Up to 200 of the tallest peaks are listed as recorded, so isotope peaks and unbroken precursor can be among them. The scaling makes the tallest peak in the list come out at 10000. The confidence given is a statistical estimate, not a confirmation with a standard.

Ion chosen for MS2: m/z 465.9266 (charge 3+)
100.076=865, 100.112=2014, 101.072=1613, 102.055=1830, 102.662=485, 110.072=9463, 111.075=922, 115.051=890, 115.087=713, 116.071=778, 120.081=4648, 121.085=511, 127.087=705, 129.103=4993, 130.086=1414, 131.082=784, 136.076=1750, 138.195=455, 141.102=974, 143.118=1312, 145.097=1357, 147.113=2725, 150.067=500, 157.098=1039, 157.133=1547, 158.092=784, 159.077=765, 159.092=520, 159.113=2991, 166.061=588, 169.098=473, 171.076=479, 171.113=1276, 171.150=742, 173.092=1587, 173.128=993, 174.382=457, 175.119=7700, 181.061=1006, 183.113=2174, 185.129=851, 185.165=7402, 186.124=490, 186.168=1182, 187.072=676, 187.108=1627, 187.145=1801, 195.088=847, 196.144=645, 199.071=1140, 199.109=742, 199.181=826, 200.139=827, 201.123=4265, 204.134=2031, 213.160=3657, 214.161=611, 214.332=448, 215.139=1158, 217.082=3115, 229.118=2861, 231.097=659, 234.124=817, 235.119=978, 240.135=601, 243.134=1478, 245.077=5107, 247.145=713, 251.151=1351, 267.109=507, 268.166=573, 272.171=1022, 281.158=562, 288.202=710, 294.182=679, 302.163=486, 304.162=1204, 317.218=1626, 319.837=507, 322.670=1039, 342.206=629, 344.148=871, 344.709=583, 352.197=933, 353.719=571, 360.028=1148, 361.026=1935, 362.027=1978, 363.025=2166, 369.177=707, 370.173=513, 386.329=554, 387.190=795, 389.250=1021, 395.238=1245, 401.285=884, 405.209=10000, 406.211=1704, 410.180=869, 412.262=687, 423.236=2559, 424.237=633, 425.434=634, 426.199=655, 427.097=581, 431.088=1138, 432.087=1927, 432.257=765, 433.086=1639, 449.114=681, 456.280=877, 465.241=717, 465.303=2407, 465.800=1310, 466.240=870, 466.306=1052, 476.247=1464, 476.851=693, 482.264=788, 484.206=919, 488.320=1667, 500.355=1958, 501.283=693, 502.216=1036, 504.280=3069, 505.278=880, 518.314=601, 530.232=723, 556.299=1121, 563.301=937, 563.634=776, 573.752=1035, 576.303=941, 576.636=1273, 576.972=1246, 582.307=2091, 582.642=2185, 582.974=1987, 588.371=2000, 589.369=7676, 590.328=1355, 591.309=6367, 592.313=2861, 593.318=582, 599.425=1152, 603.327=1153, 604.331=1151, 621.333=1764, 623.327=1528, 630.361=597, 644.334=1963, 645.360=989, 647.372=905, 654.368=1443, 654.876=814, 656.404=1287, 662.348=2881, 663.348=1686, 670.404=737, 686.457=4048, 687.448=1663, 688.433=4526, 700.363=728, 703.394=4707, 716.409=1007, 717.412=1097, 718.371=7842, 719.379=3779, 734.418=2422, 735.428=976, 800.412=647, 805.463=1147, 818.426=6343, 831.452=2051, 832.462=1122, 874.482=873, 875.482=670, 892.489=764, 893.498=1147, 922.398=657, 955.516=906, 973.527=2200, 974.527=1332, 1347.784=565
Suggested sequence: ATLHPTLASVTER - high
Theoretical neutral mass: 1394.7518 Da | Precursor mass error: +4.4 ppm | Bonds covered: 9 of 12 | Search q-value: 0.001 | Protein's organism: Burkholderia thailandensis | Precursor neutral mass: 1394.758 Da
What each peak is: Imm-E 102.055; Imm-H 110.072; Imm-H M+1 111.075; a2 145.097; y1-NH3 158.092; b2 173.092; y1 175.119; b3-H2O 268.166; b6-H2O^2 302.163; y2 304.162; y6-H2O^2 322.670; TLH internal 352.197; a4 395.238; y3 405.209; y3 M+1 406.211; b4 423.236; b4 M+1 424.237; y4 504.280; y5 591.309; y5 M+1 592.313; y5 M+2 593.318; b6-H2O 603.327; b6 621.333; y6-H2O 644.334; y6 662.348; y6 M+1 663.348; b7-H2O 716.409; b7 734.418; b7 M+1 735.428; b8 805.463; b9-H2O 874.482; b9-H2O M+1 875.482; b9 892.489; y9-H2O 955.516; y9 973.527; y9 M+1 974.527

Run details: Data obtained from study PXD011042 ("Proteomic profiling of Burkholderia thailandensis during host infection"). Species in the dataset: Homo sapiens and Burkholderia thailandensis. Sample details: extract: total lysate (input); fraction: gel band 9. Protease for the digest: trypsin. Instrument: Q Exactive.